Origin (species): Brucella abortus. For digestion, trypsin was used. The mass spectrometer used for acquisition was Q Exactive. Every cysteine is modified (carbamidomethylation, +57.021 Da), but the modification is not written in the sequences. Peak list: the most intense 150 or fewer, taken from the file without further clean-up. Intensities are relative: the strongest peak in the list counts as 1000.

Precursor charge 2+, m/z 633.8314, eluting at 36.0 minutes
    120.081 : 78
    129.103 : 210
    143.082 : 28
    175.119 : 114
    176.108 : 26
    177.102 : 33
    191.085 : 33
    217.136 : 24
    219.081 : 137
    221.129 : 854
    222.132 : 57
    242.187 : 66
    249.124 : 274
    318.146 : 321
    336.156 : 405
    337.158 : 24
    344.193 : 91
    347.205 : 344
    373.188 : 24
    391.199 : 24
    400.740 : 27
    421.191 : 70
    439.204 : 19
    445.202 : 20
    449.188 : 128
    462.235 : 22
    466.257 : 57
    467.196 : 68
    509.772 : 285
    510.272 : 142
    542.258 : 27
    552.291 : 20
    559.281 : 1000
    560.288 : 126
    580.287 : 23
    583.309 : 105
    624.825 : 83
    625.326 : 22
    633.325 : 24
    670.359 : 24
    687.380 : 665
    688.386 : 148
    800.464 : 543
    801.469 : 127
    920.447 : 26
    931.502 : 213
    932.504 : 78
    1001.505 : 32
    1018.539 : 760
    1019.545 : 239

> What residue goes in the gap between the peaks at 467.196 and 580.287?
A residue mass of 113.084, that of leucine or isoleucine (L/I), matches the observed gap of 113.091.

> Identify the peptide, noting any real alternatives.
TFSMIKPDATR, probability 99%

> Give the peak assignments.
F immonium 120.081
y_1 175.119
internal SM-CO 191.085
internal SM 219.081
a_2 221.129
a_2 isotope 222.132
internal IK 242.187
b_2 249.124
b_3-H2O 318.146
b_3 336.156
b_3 isotope 337.158
y_6++ 344.193
y_3 347.205
y_7++ 400.740
a_4 439.204
y_4-NH3 445.202
b_4-H2O 449.188
y_4 462.235
y_8++ 466.257
b_4 467.196
y_9++ 509.772
y_9++ isotope 510.272
y_5-NH3 542.258
y_5 559.281
y_5 isotope 560.288
b_5 580.287
y_10++ 583.309
precursor-H2O++ 624.825
precursor-H2O++ isotope 625.326
y_6-NH3 670.359
y_6 687.380
y_6 isotope 688.386
y_7 800.464
y_7 isotope 801.469
b_8 920.447
y_8 931.502
y_8 isotope 932.504
y_9-NH3 1001.505
y_9 1018.539
y_9 isotope 1019.545